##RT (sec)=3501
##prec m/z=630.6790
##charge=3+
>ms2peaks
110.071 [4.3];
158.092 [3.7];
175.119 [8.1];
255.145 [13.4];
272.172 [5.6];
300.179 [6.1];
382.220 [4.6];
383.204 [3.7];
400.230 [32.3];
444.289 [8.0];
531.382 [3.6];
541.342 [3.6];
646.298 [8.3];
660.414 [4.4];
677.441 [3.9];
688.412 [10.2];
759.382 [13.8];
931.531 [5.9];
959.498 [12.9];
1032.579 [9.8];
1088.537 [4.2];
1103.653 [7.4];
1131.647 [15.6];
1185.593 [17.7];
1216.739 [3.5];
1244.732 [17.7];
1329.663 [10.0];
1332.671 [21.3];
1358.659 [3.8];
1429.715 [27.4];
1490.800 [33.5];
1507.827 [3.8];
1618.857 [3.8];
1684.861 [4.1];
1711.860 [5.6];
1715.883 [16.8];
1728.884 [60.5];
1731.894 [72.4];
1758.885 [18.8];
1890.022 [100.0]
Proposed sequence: [TMTpro]-RPFPETVLMDQPR
Confidence in the match: 99%
PTMs: a TMTpro tag on the N-terminus; Theoretical neutral mass: 1889.0154 Da; Matched intensity: 64%; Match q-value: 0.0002; Source protein: T-complex 11 like 1 (Tcp11l1, A0A8I5ZPS2); Position in protein: 320-332; Observed mass: 1889.015 Da
Peak annotations:
mz,ion
175.119,y1
272.172,y2
400.230,y3
646.298,y5
759.382,y6
959.498,y8
1088.537,y9
1185.593,y10
1332.671,y11
1429.715,y12
931.531,b5
1032.579,b6
1131.647,b7
1244.732,b8
1490.800,b10
1618.857,b11
158.092,y1-NH3
255.145,y2-NH3
382.220,y3-H2O
383.204,y3-NH3
541.342,b2-NH3
688.412,b3-NH3
677.441,a3
1103.653,a7
1216.739,a8
1890.022,prec

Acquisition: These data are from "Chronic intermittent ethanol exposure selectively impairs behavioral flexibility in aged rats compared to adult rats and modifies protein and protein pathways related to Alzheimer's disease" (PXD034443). The sample was taken from Rattus norvegicus. Sample conditions: material: hippocampus; time: aged (70 weeks old at start); tmt mix: ethanol gavage and water gavage rats; fraction: 4. Enzyme: trypsin. Data were collected on Q Exactive HF.